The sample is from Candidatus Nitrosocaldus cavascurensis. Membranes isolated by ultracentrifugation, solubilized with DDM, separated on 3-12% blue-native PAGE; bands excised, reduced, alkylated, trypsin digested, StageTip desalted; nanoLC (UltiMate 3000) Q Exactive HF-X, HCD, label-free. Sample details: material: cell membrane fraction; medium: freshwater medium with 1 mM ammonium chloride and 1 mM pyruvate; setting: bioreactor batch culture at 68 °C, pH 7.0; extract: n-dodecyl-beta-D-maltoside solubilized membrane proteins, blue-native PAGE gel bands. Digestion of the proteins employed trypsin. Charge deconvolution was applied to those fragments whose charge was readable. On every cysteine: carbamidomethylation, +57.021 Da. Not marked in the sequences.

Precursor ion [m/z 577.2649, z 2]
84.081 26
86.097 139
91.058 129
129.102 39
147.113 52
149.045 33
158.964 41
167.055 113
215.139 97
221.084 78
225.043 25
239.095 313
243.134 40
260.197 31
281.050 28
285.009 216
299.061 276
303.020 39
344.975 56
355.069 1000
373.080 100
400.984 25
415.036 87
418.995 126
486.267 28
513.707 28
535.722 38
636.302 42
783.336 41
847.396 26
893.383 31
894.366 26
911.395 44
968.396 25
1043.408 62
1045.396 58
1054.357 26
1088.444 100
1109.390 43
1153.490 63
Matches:
* LEQM(+15.99)CSEIK - 90%
Calculated monoisotopic mass: 1152.5155 Da | Intensity explained: 16% | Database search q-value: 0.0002 | Protein match: Small ribosomal subunit protein uS10 (rps10p, A0A2K5AQP7) | Residues: 17-25 | Taxon: Candidatus Nitrosocaldus | Precursor neutral mass: 1152.515 Da
Ion assignments:
ion	m/z
imm L/I	86.097
a2	215.139
y1	147.113
y7	911.395
y5	636.302
y6	783.336
b2	243.134
y1-H2O	129.102
y7-H2O	893.383
y2	260.197
y7-CH4SO	847.396
imm K-NH3	84.081